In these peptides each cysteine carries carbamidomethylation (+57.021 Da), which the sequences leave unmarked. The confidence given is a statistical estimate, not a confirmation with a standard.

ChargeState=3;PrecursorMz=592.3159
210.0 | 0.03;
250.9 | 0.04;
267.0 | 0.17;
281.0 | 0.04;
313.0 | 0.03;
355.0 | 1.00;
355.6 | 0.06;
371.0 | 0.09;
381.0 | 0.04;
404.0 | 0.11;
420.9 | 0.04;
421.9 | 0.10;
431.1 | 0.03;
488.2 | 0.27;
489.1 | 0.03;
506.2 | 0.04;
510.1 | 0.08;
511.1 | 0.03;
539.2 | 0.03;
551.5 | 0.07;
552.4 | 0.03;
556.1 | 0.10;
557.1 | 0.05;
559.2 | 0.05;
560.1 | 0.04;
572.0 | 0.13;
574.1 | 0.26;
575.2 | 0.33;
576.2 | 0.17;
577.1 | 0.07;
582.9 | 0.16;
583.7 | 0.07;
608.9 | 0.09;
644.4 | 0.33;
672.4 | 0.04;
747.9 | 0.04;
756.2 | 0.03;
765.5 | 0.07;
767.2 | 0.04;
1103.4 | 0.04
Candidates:
1. LEYLAAEALELAGNAAR 90%
Mods: none; Molecular formula: C78H127N21O26; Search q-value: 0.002; Neutral mass: 1773.926 Da; Peptide ends: one end was not made by the enzyme
Labelled peaks: 644.4: b12++ | 488.2: y5 | 608.9: b11++ | 765.5: b15++ | 559.2: y6 | 1103.4: b10 | 767.2: y15++ | 672.4: y7 | 489.1: y5 isotope

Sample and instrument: Proteins were digested with trypsin. Note that fragmentation was by CID. Fragment tolerance: 0.5 m/z.